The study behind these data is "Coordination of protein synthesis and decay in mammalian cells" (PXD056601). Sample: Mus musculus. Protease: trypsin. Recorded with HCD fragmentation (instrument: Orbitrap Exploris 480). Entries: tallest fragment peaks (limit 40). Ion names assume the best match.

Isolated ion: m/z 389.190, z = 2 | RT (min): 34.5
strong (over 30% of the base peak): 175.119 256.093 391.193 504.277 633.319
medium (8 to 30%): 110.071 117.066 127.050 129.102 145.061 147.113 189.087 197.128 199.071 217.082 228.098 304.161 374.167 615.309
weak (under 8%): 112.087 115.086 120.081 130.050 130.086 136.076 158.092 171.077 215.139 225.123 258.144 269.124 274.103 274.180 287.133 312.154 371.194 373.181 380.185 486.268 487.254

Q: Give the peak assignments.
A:
175.12 → y1
304.16 → y2
391.19 → y3
504.28 → y4
633.32 → y5
145.06 → b2
274.10 → b3
158.09 → y1-NH3
287.13 → y2-NH3
373.18 → y3-H2O
374.17 → y3-NH3
486.27 → y4-H2O
487.25 → y4-NH3
615.31 → y5-H2O
127.05 → b2-H2O
256.09 → b3-H2O
117.07 → a2
380.19 → precursor-H2O++
189.09 → internal-SE-CO
199.07 → internal-SE-H2O
217.08 → internal-SE
112.09 → imm(R-NH3)

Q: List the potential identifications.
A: GSELSER
Reliability: 0.98

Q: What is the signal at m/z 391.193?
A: Ion: y3. m/z: 391.193. Corresponds to the last 3 residues (SER), charge 1+.

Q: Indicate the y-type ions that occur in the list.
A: y1, y2, y3, y4 and y5.